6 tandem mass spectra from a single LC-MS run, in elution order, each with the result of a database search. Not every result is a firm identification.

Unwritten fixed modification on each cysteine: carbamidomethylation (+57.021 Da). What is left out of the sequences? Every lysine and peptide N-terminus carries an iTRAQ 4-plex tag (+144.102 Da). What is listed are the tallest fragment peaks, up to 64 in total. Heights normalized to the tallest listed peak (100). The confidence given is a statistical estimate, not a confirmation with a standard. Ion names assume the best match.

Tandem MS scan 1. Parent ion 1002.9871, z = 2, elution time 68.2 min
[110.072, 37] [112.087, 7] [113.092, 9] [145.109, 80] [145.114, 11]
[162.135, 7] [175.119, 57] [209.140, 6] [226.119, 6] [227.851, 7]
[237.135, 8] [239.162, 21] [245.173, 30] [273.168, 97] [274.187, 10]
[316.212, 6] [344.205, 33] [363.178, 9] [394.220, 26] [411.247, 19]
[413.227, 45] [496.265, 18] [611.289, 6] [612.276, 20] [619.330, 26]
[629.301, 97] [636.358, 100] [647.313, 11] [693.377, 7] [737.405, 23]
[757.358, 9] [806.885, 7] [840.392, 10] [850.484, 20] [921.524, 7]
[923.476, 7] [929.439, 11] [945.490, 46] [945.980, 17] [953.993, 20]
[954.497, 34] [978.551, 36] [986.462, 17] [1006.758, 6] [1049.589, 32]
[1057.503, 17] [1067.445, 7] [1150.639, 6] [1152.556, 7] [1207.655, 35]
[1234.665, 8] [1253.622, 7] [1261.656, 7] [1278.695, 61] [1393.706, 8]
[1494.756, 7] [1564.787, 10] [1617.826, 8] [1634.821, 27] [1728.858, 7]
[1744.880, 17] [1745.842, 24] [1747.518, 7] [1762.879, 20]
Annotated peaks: y1 +R at 175.119, y2 +V at 274.187, y3 +H at 411.247, y5 +PQ at 636.358, y6 +T at 737.405, y7 +L at 850.484, y8 +A at 921.524, y9 +G at 978.551, y10 +A at 1049.589, y11 +T at 1150.639, y12 +G at 1207.655, y13 +A at 1278.695, y14 +D at 1393.706, y15 +T at 1494.756, b1 +Q at 273.168, b2 +A at 344.205, y3-NH3 at 394.220, y5-NH3 at 619.330, y13-NH3 at 1261.656, y17-H3PO4 at 1634.821, b3-H3PO4 at 413.227, b5-H3PO4 at 629.301, b7-H3PO4 at 757.358, b9-H3PO4 at 929.439, b10-H3PO4 at 986.462, b11-H3PO4 at 1057.503, a1 at 245.173, a2 at 316.212, precursor-H3PO4^2+ at 953.993, internal HV-CO at 209.140, internal PQ at 226.119, internal HV at 237.135, internal PQH at 363.178, immonium H at 110.072, immonium R-NH3 at 112.087, cleaved tag at 145.109, precursor-H3PO4^2+ isotope at 954.497
Sequence: QAS(+79.97)TDAGTAGALTPQHVR
Est. probability: 98%
Mods: phosphorylation on S3
Molecular formula: C77[13C]3H134N26[15N]O31P
Calculated monoisotopic mass: 2003.9548 Da
Cleavages seen: 16 of 17
Protein: Transcriptional coactivator YAP1 (Yap1, P46938)
Taxon: Mus musculus

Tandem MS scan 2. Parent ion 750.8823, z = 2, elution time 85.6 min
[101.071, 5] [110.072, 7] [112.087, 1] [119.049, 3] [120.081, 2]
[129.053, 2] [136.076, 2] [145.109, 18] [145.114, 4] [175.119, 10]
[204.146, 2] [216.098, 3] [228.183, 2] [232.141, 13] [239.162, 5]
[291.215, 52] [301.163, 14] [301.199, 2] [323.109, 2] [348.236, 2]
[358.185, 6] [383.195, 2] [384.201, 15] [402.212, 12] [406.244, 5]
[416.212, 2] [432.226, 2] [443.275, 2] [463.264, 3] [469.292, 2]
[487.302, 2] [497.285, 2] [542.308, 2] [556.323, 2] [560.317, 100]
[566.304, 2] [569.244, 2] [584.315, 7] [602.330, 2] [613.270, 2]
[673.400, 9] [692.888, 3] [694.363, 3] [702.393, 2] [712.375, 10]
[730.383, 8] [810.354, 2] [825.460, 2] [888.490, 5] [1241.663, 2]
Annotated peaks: y1 +K at 291.215, y2 +D at 406.244, y3 +G at 463.264, y4 +P at 560.317, y5 +L at 673.400, y7 +SQ at 888.490, b1 +S at 232.141, b4 +S(+79.97)TL at 613.270, y4-H2O at 542.308, b2-H3PO4 at 301.163, b3-H3PO4 at 402.212, b5-H3PO4 at 602.330, b6-H3PO4 at 730.383, b6-H2O at 810.354, a1 at 204.146, internal SQ at 216.098, internal LPGD at 383.195, immonium Q at 101.071, cleaved tag at 145.109
Sequence: SS(+79.97)TLSQLPGDK
Est. probability: 80%
Alternatives: SST(+79.97)LSQLPGDK (confidence 15%)
Too few site-determining ions to place the modification firmly.
Protein: C-Jun-amino-terminal kinase-interacting protein 4 (Spag9, Q58A65)
Taxon: Mus musculus

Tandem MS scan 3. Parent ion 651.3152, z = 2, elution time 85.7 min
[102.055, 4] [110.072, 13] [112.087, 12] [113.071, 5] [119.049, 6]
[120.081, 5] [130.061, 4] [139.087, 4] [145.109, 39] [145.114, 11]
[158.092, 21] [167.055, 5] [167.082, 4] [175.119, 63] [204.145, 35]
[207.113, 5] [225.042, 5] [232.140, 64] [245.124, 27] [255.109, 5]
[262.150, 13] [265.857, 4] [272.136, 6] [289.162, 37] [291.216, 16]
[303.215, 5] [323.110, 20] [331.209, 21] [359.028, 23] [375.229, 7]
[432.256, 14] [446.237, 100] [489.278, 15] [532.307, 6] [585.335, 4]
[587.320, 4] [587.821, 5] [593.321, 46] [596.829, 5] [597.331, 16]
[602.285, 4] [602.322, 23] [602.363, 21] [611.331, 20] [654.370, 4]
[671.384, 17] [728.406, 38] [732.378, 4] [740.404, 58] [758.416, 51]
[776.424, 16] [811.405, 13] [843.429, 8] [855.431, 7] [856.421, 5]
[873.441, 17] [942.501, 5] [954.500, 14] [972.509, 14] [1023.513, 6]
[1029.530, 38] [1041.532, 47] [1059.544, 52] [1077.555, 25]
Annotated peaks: y1 +R at 175.119, y2 +S at 262.150, y3 +L at 375.229, y4 +G at 432.256, y5 +G at 489.278, y6 +L at 602.363, b1 +S at 232.140, b2 +V at 331.209, b3 +D at 446.237, y1-NH3 at 158.092, y2-NH3 at 245.124, y6-NH3 at 585.335, y7-H3PO4 at 671.384, y8-H3PO4 at 758.416, y9-H3PO4 at 873.441, y10-H3PO4 at 972.509, b5-H3PO4 at 602.285, b9-H3PO4 at 942.501, b10-H3PO4 at 1029.530, a1 at 204.145, a2 at 303.215, precursor-H3PO4^2+ at 602.322, immonium R-NH3 at 112.087, cleaved tag at 145.109
Sequence: SVDSS(+79.97)LGGLSR
Est. probability: 95%
Alternatives: SVDS(+79.97)SLGGLSR (confidence 5%)
Too few site-determining ions to place the modification firmly.
Mods: phosphorylation on S5
Molecular formula: C47[13C]3H89N15[15N]O22P
Calculated monoisotopic mass: 1300.6146 Da
Cleavages seen: 9 of 10
Protein: Integrin beta-1-binding protein 1 (Itgb1bp1, O35671)
Taxon: Mus musculus

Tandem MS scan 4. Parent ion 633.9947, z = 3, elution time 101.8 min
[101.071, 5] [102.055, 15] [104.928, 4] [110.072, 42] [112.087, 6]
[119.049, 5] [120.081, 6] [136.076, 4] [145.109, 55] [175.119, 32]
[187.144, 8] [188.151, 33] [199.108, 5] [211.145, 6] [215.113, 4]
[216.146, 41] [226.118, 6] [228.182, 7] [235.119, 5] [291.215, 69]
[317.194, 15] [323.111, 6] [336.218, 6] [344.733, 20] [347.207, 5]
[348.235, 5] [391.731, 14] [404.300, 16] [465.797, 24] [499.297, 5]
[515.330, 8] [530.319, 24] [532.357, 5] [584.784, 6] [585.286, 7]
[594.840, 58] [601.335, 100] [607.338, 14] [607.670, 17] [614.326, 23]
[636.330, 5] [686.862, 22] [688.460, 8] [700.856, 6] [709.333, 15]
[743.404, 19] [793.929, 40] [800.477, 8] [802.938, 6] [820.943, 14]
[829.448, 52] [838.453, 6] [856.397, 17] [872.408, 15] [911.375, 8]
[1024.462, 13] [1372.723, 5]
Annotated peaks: y1 +K at 291.215, y2 +L at 404.300, y3 +Q at 532.357, y4 +R at 688.460, y4^2+ at 344.733, y6^2+ +IE at 465.797, y7^2+ +E at 530.319, y8^2+ +E at 594.840, b1 +A at 216.146, b2 +T at 317.194, y3-NH3 at 515.330, y4-NH3^2+ at 336.218, y5-NH3 at 800.477, y10-H3PO4 at 1372.723, y10-H3PO4^2+ at 686.862, y11-H3PO4^2+ at 743.404, y12-H3PO4^2+ at 793.929, b4-H3PO4 at 499.297, b5-H3PO4 at 614.326, b7-H3PO4 at 872.408, a1 at 188.151, precursor-H3PO4^3+ at 601.335, immonium Q at 101.071, immonium E at 102.055, immonium R-NH3 at 112.087, cleaved tag at 145.109
Sequence: ATIS(+79.97)DEEIERQLK
Est. probability: 99%
Mods: phosphorylation on S4
Molecular formula: C72[13C]6H135N20[15N]2O30P
Calculated monoisotopic mass: 1898.9594 Da
Cleavages seen: 9 of 12
Protein: Charged multivesicular body protein 2b (Chmp2b, Q8BJF9)
Taxon: Mus musculus

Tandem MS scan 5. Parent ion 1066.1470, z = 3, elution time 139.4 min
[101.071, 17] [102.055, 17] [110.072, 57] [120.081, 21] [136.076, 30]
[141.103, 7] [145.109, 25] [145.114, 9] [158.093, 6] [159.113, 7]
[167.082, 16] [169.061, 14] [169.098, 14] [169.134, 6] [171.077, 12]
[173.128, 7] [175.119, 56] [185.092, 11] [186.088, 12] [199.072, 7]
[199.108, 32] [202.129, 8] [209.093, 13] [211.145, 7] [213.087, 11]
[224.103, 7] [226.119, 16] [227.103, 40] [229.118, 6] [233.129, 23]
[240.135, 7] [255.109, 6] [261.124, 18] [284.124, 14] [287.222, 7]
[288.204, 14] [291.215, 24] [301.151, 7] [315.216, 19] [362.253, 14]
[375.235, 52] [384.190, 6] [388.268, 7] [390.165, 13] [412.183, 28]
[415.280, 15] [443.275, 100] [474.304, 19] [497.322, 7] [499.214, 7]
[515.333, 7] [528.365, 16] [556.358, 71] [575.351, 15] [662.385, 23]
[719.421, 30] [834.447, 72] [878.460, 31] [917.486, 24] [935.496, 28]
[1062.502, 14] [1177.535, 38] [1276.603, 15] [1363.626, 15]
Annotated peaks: y1 +R at 175.119, y2 +L at 288.204, y3 +S at 375.235, y4 +V at 474.304, y5 +T at 575.351, y6 +S at 662.385, y8 +SE at 878.460, b1 +G at 202.129, b2 +I at 315.216, b3 +Q at 443.275, b4 +L at 556.358, b5 +Y at 719.421, b6 +D at 834.447, b7 +T at 935.496, y1-NH3 at 158.093, y10-H3PO4 at 1062.502, y11-H3PO4 at 1177.535, y12-H3PO4 at 1276.603, y13-H3PO4 at 1363.626, b7-H2O at 917.486, a2 at 287.222, a3 at 415.280, a4 at 528.365, internal GQ at 186.088, internal TP at 199.108, internal EP-H2O at 209.093, internal EP at 227.103, internal PY-CO at 233.129, internal PY at 261.124, internal PEG at 284.124, internal PYE at 390.165, internal PEGQ at 412.183, internal PEGQS at 499.214, immonium Q at 101.071, immonium E at 102.055, immonium Y at 136.076, cleaved tag at 145.109
Sequence: GIQLYDTPYEPEGQSVDS(+79.97)DSESTVSLR
Est. probability: 99%
Mods: phosphorylation on S18
Molecular formula: C130[13C]3H207N33[15N]O55P
Calculated monoisotopic mass: 3195.4255 Da
Cleavages seen: 14 of 26
Protein: SH2 domain-containing adapter protein B (Shb, Q6PD21)
Taxon: Mus musculus

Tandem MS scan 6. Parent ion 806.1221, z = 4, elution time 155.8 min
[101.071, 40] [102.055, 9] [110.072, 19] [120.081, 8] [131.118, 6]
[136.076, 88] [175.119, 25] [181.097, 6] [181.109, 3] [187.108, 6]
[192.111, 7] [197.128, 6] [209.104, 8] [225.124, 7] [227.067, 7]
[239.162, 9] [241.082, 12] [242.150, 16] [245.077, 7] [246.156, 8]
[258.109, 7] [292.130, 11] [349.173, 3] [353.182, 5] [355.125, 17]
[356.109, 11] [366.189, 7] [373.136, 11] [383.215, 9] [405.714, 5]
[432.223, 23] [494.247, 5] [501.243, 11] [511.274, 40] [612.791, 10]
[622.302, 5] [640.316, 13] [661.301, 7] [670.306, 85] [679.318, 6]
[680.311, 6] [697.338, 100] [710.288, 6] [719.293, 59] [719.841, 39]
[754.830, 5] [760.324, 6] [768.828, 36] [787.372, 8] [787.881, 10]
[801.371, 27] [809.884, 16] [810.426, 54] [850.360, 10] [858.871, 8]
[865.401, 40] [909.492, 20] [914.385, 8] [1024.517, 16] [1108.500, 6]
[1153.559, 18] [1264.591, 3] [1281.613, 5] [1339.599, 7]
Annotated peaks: y1 +R at 175.119, y2 +A at 246.156, y3 +H at 383.215, y3^2+ at 192.111, y5 +GA at 511.274, y6 +E at 640.316, y7 +G at 697.338, y7^2+ at 349.173, y8 +L at 810.426, y8^2+ at 405.714, y9 +V at 909.492, y10 +D at 1024.517, y11 +E at 1153.559, y12 +Q at 1281.613, b3 +ATD at 432.223, b11^2+ at 719.293, b12^2+ +V at 768.828, b13^2+ +Y at 850.360, b14^2+ +Q at 914.385, y3-NH3 at 366.189, y5-NH3 at 494.247, y6-H2O at 622.302, y7-NH3 at 680.311, y12-NH3 at 1264.591, b4-H3PO4 at 501.243, b10-H3PO4^2+ at 612.791, b11-H3PO4 at 1339.599, b11-H3PO4^2+ at 670.306, b11-H2O^2+ at 710.288, b12-H3PO4^2+ at 719.841, b13-H3PO4^2+ at 801.371, b14-H3PO4^2+ at 865.401, internal AH-CO at 181.109, internal AH at 209.104, internal ED-H2O at 227.067, internal QL at 242.150, internal ED at 245.077, internal QE at 258.109, internal YQ at 292.130, internal QED-H2O at 355.125, internal QED at 373.136, immonium Q at 101.071, immonium E at 102.055, immonium H at 110.072, immonium F at 120.081, immonium Y at 136.076
Sequence: ATDS(+79.97)FSGRFEDVYQLQEDVLGEGAHAR
Est. probability: 80%
Alternatives: ATDSFS(+79.97)GRFEDVYQLQEDVLGEGAHAR (confidence 15%)
Too few site-determining ions to place the modification firmly.
Protein: MAP kinase-interacting serine/threonine-protein kinase 2 (Mknk2, Q8CDB0)
Taxon: Mus musculus

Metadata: Organism(s): Mus musculus. The sample: material: primary astrocytes; extract: singly phosphorylated peptides; fraction: 2. Protein cleavage by trypsin. The measurements were made on Q Exactive.